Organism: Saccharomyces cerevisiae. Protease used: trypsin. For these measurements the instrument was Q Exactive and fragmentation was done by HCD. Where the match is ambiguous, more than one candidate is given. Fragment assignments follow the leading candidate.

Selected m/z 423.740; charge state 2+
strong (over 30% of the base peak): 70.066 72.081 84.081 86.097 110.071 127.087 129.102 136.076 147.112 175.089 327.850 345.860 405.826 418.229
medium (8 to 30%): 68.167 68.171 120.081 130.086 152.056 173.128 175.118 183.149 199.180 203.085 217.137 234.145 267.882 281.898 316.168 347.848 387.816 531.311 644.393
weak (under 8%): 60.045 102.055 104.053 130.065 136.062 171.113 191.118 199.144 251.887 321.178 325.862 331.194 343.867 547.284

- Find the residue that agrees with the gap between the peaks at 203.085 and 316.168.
  The gap amounts to 113.083; the matching residue is leucine or isoleucine (L/I) at residue mass 113.084.

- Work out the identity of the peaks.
  147.112  y1 +K
234.145  y2 +S
321.178  y3 +S
418.229  y4 +P
531.311  y5 +L
644.393  y6 +I
203.085  b2 +AM
316.168  b3 +I
129.102  y1-H2O
130.086  y1-NH3
175.089  a2
60.045  immonium S
70.066  immonium P
84.081  immonium K-NH3
86.097  immonium L/I
104.053  immonium M

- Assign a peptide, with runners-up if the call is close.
  AMILPSSK (prob. 99%)

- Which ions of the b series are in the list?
  b2 and b3.

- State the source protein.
  DNA polymerase epsilon catalytic subunit A (POL2, P21951), residues 952 to 959.

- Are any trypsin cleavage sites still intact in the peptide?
  Missed sites: 0.